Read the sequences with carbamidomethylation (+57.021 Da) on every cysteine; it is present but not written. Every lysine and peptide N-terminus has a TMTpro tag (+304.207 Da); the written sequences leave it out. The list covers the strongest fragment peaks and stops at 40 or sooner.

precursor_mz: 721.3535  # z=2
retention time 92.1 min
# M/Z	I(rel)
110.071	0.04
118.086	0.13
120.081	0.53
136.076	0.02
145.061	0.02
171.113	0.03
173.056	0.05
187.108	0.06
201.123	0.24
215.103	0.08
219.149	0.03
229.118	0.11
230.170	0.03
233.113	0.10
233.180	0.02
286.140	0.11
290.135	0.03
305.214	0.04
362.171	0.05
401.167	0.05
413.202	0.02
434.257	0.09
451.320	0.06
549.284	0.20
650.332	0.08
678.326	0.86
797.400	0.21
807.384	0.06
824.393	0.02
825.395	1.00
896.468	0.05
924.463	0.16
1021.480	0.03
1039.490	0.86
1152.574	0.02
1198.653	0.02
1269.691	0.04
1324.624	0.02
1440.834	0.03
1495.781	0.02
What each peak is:
118.086	y1 +V
233.113	y2 +D
290.135	y3 +G
434.257	b1 +E
549.284	b2 +D
678.326	b3 +E
825.395	b4 +F
924.463	b5 +V
1039.490	b6 +D
1152.574	b7 +L
1324.624	b9 +GD
215.103	y2-H2O
807.384	b4-H2O
1021.480	b6-H2O
650.332	a3
797.400	a4
896.468	a5
145.061	int GD-CO
171.113	int LG
173.056	int GD
201.123	int DL-CO
229.118	int DL
286.140	int DLG
362.171	int FVD
401.167	int DLGD
120.081	imm F
305.214	whole tag
First choice: EDEFVDLGDV
Confidence: secure
Elemental formula: C57[13C]7H97N11[15N]2O24
Precursor error: -1.4 ppm
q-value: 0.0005
Protein: Myotubularin-related protein 12 (Mtmr12, Q5FVM6)
Protein positions: 739-748
Species: Rattus norvegicus
Observed mass: 1440.692 Da
Order not fixed by the main ion series: none

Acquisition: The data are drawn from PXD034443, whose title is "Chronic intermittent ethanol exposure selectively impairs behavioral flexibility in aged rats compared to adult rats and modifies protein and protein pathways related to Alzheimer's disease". Sample: Rattus norvegicus. Proteolysis: trypsin. Spectra were acquired on Q Exactive HF.